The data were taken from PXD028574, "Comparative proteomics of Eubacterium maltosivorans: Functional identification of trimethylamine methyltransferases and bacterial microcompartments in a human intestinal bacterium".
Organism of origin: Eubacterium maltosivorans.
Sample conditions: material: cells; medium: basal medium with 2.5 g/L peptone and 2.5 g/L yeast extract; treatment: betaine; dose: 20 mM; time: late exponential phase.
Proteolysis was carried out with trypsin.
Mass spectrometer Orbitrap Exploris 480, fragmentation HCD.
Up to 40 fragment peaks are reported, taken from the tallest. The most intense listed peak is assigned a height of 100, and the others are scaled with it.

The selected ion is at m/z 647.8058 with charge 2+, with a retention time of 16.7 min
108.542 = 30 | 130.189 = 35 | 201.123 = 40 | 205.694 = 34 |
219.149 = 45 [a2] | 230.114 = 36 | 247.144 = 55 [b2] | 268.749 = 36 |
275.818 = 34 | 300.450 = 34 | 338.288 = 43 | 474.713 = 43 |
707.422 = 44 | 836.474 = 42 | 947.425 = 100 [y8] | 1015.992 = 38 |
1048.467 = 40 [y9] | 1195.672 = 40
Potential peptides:
1. VFTPQMDEATR [60%]
Precursor neutral mass: 1293.597 Da